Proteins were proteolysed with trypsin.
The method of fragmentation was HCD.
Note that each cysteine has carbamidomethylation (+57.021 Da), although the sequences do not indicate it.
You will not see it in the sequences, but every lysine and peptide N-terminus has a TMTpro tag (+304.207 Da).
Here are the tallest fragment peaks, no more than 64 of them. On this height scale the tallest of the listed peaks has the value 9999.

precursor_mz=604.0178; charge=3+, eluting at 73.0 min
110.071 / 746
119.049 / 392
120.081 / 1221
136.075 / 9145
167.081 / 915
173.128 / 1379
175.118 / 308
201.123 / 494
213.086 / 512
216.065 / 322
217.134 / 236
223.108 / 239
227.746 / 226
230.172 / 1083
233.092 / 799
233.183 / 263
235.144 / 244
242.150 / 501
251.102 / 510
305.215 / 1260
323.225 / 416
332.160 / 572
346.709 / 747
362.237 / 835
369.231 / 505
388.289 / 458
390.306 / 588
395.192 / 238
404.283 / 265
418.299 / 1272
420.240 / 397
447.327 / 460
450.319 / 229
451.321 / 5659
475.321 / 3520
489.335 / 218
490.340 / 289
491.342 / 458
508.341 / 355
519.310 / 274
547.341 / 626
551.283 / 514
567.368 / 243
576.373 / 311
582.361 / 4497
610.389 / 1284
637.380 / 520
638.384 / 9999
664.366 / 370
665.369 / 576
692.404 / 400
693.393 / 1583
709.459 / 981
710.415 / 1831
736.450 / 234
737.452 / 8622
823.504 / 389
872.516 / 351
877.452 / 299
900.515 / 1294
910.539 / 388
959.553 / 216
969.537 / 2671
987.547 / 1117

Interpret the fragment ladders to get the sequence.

For precursor m/z 604.0178 and charge 3+: neutral mass 1809.032 Da.

In the y series, reading runs from the C-terminus and begins at water plus a proton (19.018):
y1 451.321: +432.303 = K(+304.21)
y2 582.361: +131.040 = M
y3 710.415: +128.054 = Q
y4 823.504: +113.089 = L/I
y5 910.539: +87.035 = S
From the last y ion to the intact peptide (MH+): 899.50 = a stretch of undetermined residues

We read the b series from the N-terminus, starting from a proton (1.007):
b1 362.237: +361.230 = G with the terminal +304.21
b2 475.321: +113.084 = L/I
b3 638.384: +163.063 = Y
b4 737.452: +99.068 = V
b5 900.515: +163.063 = Y
b6 987.547: +87.032 = S

Matched peptide: GLYVYSLQMK. Calculated mass: 1809.036 Da. The masses do not tell L from I, so that choice is not read from the ladders.

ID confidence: 0.99
Fragment assignments: 136.075: immonium Y | 173.128: int(SL-CO) | 201.123: int(SL) | 223.108: int(YS-CO) | 233.092: int(YS-H2O) | 242.150: int(LQ) | 251.102: int(YS) | 305.215: whole tag | 362.237: b1 | 447.327: a2 | 451.321: y1 | 475.321: b2 | 582.361: y2 | 610.389: a3 | 638.384: b3 | 692.404: y3-H2O | 693.393: y3-NH3 | 709.459: a4 | 710.415: y3 | 737.452: b4 | 823.504: y4 | 872.516: a5 | 900.515: b5 | 910.539: y5 | 959.553: a6 | 969.537: b6-H2O | 987.547: b6